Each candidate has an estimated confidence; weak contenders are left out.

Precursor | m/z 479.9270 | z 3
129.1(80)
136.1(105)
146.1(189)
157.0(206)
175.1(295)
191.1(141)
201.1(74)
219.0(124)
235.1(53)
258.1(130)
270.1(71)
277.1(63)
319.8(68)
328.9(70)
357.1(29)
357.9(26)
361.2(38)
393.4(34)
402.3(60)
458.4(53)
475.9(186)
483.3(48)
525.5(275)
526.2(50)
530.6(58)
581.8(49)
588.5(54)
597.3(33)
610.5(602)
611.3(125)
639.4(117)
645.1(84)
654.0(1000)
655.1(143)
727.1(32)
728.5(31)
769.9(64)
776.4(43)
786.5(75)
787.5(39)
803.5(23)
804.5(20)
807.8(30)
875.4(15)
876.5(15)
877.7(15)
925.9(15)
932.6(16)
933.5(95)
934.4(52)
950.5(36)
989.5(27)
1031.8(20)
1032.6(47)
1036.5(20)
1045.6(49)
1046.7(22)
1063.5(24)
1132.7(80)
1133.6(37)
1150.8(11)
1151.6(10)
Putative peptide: MSGLVFFPRLDR
Match confidence: very strong, 99%
Mods: none
Elemental formula: C66H104N18O16S
Cleavages seen: 9 of 11
From protein: Nuclease EXOG, mitochondrial (Exog, Q8C163)
Location: 275-286
Order not fixed by the main ion series: P8-L10
Peak identities: 175.1 y1+; 146.1 y2++; 328.9 y5++; 803.5 y6+; 402.3 y6++; 950.5 y7+; 475.9 y7++; 525.5 y8++; 581.8 y9++; 610.5 y10++; 654.0 y11++; 219.0 b2+; 157.0 y1-H2O+; 639.4 y5-NH3+; 786.5 y6-NH3+; 933.5 y7-NH3+; 1032.6 y8-NH3+; 645.1 y11-H2O++; 201.1 b2-H2O+; 258.1 b3-H2O+; 191.1 a2+; 361.2 a4+; 787.5 y6-NH3+ iso1; 934.4 y7-NH3+ iso1

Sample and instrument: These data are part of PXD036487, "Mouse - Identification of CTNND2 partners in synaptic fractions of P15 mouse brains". Sample source (organism): Mus musculus. Proteolysis: trypsin. MS/MS on Orbitrap Fusion, fragmentation by HCD. Expect fragment mass errors of up to 0.5 m/z.